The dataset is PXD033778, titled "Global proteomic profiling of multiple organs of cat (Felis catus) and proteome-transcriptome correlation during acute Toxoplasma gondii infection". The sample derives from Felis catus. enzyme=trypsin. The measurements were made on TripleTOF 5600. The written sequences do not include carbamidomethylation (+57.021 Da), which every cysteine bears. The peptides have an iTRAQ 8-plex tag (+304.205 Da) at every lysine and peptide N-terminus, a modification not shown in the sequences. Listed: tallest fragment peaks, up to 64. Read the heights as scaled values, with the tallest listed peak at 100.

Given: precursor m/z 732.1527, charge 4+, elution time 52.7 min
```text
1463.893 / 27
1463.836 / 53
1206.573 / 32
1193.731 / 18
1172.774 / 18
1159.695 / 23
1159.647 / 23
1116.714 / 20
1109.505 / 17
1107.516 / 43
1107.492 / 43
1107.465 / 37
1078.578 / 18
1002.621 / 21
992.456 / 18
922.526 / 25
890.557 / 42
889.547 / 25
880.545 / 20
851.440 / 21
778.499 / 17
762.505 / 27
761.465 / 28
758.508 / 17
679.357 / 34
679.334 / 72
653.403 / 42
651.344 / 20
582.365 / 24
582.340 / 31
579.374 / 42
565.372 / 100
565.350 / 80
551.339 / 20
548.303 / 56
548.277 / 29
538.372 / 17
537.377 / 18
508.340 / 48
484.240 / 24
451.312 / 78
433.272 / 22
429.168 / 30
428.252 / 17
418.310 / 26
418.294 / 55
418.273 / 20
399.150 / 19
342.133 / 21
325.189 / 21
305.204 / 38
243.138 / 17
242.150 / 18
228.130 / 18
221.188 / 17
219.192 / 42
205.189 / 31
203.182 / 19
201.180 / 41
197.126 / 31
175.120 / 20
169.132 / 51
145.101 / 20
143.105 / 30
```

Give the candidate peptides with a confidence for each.
QDMPSEDVVSLQVSLINLAMK
Confidence: 0.99
Competing matches: none close

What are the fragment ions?
451.312 y1, 582.365 y2, 653.403 y3, 1193.731 y8, 433.272 b1, 548.303 b2, 679.334 b3, 992.456 b6, 1107.492 b7, 1206.573 b8, 651.344 a3, 428.252 int(VSLQ)

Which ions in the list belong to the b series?
b1, b2, b3, b6, b7 and b8.

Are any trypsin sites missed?
None were missed.

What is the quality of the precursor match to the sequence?
m/z calculated: 732.1526. Resulting error: +0.2 ppm.

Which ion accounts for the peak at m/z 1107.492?
The peak at m/z 1107.492 is assigned to b7, which represents the first 7 residues (QDMPSED), charge 1+.